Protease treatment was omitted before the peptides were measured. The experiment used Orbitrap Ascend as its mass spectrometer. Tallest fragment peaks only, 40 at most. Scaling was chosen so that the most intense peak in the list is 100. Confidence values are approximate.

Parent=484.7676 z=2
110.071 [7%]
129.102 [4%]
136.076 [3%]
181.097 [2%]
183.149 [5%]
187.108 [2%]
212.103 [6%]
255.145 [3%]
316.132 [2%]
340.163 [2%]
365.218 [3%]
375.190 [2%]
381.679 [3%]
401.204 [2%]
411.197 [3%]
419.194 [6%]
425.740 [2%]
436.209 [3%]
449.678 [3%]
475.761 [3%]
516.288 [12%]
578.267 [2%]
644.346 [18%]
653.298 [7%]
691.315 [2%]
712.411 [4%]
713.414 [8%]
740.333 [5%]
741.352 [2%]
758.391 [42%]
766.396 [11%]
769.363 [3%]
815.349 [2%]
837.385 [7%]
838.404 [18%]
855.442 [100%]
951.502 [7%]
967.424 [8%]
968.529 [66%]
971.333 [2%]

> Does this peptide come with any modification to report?
The answer is no.

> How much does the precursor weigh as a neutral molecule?
Neutral mass = 2 × (m/z − 1.00728) = 967.521 Da.

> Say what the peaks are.
516.29 -> y5; 644.35 -> y6; 758.39 -> y7; 855.44 -> y8; 741.35 -> y7-NH3; 838.40 -> y8-NH3; 183.15 -> a2; 475.76 -> p-H2O(2+); 968.53 -> p; 212.10 -> int PN; 340.16 -> int PNQ; 411.20 -> int PNQA

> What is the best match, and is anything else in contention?
1. LPNQARAQA (prob. 0.99)

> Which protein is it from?
Polypyrimidine tract-binding protein 3 (PTBP3, O95758), residues 141 to 149.

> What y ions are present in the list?
y5, y6, y7 and y8.

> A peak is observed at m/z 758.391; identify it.
m/z 758.391 represents y7, namely the last 7 residues (NQARAQA), charge 1+.